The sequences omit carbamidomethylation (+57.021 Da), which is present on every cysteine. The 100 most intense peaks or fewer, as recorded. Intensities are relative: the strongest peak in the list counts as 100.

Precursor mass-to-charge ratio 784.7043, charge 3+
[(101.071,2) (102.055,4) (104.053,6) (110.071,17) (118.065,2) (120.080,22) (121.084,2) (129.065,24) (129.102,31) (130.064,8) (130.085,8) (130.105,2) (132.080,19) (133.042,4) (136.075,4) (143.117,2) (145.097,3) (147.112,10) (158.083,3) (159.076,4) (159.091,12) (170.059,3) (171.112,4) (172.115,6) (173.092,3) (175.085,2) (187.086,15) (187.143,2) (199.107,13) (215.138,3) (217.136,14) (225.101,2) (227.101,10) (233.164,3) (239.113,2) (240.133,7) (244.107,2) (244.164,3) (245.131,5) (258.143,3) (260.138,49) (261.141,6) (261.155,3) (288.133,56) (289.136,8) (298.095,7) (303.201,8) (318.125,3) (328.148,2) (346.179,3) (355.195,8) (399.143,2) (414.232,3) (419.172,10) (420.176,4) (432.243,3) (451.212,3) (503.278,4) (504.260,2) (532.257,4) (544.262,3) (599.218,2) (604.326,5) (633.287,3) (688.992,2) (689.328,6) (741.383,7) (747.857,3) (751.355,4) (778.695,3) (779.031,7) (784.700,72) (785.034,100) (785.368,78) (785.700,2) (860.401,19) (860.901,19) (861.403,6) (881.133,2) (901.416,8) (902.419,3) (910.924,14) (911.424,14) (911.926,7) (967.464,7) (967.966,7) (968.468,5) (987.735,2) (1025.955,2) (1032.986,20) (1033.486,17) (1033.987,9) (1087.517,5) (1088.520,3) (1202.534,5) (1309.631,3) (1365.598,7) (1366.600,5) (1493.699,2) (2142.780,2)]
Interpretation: TWMITPEKYDSVCHTAEGVK, probability 99%
Modifications: only the fixed ones
Error: -0.7 ppm
Cleavages seen: 15 of 19
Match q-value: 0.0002
Source protein: Phosphoenolpyruvate carboxykinase [GTP] (bma-pck-1, A0A0J9XT10)
Order not shown by the fragments: T1-W2, P6-E7, S11-V12, G18-V19
Identified fragments:
y1+: 147.11
y3+: 303.20
y4+: 432.24
y5+: 503.28
y6+: 604.33
y7+: 741.38
y8+: 901.42
y8++: 451.21
y10+: 1087.52
y10++: 544.26
y11+: 1202.53
y12+: 1365.60
y13+: 1493.70
y15++: 860.40
y16++: 910.92
y17++: 967.46
y18++: 1032.99
y18+++: 688.99
b2+: 288.13
b3+: 419.17
b4+: 532.26
b10++: 633.29
y1-H2O+: 129.10
y1-NH3+: 130.09
y4-H2O+: 414.23
a2+: 260.14
a4+: 504.26
p-H2O+++: 778.70
p-NH3+++: 779.03
p+++: 784.70
TA-CO internal: 145.10
TP-CO internal: 171.11
TA internal: 173.09
IT-CO internal: 187.14
TP internal: 199.11
IT internal: 215.14
MI-CO internal: 217.14
PE internal: 227.10
HT internal: 239.11
EK-H2O internal: 240.13
MI internal: 245.13
EK internal: 258.14
CH internal: 298.10
WM internal: 318.13
TPE internal: 328.15
MIT internal: 346.18
PEK internal: 355.20
CHT internal: 399.14
imm E: 102.06
imm M: 104.05
imm H: 110.07
imm C(cam): 133.04
imm Y: 136.08
imm W: 159.09
y1-H2O+ iso1: 130.11
a2+ iso1: 261.14
b2+ iso1: 289.14
b3+ iso1: 420.18
y18+++ iso1: 689.33
p+++ iso1: 785.03
p+++ iso2: 785.37
p+++ iso3: 785.70
y15++ iso1: 860.90
y15++ iso2: 861.40
y8+ iso1: 902.42
y16++ iso1: 911.42
y16++ iso2: 911.93
y17++ iso1: 967.97
y17++ iso2: 968.47
y18++ iso1: 1033.49
y18++ iso2: 1033.99
y10+ iso1: 1088.52
y12+ iso1: 1366.60

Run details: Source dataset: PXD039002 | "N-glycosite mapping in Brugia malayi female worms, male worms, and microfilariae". The sample material stems from Brugia malayi. Proteolysis: trypsin. MS instrument: Q Exactive.